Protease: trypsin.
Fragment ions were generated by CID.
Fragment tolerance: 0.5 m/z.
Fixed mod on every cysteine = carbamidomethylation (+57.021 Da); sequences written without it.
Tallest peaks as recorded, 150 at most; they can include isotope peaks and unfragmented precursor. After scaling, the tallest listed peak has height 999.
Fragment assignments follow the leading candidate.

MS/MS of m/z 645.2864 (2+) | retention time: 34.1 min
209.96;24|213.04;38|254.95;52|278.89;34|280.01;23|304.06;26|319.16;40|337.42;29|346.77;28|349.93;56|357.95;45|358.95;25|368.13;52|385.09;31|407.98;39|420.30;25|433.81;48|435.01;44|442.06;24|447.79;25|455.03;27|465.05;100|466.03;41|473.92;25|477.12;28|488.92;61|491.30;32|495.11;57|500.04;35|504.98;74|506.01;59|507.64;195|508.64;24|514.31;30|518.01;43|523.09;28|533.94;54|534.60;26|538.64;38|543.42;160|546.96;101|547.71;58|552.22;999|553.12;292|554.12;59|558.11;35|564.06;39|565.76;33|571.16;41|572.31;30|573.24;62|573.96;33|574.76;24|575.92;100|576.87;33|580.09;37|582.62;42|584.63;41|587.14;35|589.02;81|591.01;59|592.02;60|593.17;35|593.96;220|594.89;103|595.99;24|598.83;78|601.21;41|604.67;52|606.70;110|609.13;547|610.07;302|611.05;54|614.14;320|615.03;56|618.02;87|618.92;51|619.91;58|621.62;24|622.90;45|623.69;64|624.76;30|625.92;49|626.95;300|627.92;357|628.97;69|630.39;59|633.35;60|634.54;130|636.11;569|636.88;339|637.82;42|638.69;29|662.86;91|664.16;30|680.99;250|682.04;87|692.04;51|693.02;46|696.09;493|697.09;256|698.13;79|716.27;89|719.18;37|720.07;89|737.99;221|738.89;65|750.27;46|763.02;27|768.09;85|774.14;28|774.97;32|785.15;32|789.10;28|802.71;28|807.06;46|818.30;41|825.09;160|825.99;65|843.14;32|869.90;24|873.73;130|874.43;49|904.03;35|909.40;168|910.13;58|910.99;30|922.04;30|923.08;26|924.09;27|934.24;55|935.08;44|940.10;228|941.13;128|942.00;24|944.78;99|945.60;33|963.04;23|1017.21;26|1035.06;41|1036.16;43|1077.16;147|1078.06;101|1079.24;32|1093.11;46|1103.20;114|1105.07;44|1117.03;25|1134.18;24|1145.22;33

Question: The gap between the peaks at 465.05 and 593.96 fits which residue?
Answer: Between the peaks lies a gap of 128.91, matching glutamate (E), for which the residue mass is 129.04.

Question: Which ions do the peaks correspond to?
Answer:
254.95 y2
455.03 y4
465.05 b4
466.03 b4 isotope
552.22 y5 or y10(2+)
575.92 b5-H2O
576.87 b5-H2O isotope
593.96 b5
594.89 b5 isotope
609.13 y6
636.11 prec-H2O(2+)
680.99 b6
682.04 b6 isotope
696.09 y7
697.09 y7 isotope
720.07 b7-H2O
737.99 b7
738.89 b7 isotope
825.09 y8
825.99 y8 isotope
940.10 y9
941.13 y9 isotope
1017.21 b10-H2O
1103.20 y10
1134.18 b11

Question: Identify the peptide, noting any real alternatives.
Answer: GEYDESGPSIVH, 99%

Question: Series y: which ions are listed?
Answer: y2, y4, y6, y7, y8, y9 and y10.